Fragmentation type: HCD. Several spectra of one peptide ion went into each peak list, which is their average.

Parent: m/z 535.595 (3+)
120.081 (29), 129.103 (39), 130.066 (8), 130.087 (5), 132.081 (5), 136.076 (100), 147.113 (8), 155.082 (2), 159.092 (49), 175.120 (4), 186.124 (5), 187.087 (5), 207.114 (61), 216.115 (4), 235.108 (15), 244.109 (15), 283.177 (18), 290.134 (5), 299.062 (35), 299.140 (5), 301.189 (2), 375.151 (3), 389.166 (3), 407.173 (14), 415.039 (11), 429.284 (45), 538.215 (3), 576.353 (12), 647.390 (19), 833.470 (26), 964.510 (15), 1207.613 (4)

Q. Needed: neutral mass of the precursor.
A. First m/z − 1.00728, then × 3: 1603.763 Da.

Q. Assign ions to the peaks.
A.
147.113  y1
429.284  y4
576.353  y5
647.390  y6
833.470  y7
964.510  y8
1207.613  y10
235.108  b2
129.103  y1-H2O
130.087  y1-NH3
207.114  a2
155.082  PG internal
186.124  GK internal
216.115  GW-CO internal
244.109  GW internal
283.177  PGK internal
375.151  GWM internal
389.166  MWA internal
407.173  YGW internal
538.215  YGWM internal
120.081  F immonium
136.076  Y immonium
159.092  W immonium

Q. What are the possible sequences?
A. AYYGWMWAFPGKK
Probability: 0.99

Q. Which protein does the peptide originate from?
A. 1,4-alpha-glucan branching enzyme GlgB (glgB, P07762), residues 552 to 564.